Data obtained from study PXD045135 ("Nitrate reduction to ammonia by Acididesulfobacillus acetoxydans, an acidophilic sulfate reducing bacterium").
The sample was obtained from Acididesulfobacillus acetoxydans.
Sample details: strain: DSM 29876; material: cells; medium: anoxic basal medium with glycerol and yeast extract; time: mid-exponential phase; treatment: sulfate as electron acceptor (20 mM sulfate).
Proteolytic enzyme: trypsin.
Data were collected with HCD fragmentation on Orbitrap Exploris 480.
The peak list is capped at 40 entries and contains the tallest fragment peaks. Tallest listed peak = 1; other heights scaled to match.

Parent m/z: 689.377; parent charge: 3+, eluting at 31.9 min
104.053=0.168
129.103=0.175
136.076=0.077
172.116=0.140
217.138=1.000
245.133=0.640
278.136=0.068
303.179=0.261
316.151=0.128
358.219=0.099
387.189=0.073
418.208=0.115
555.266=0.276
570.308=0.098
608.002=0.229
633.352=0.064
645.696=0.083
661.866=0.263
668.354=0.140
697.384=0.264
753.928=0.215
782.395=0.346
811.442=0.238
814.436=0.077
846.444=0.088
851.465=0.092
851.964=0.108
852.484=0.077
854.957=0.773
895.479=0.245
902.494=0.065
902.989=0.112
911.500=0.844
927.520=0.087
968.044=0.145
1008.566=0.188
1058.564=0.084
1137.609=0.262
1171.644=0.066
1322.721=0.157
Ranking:
1. LMAFTAFLYLLSESLLPH: uncertain
Matched peaks: Imm-M 104.053 | Imm-Y 136.076 | a_2 217.138 | b_2 245.133 | y_16^3 608.002 | b_7 782.395 | b_8 895.479 | y_16-H2O^2 902.494 | y_16-H2O^2 13C 902.989 | y_16^2 911.500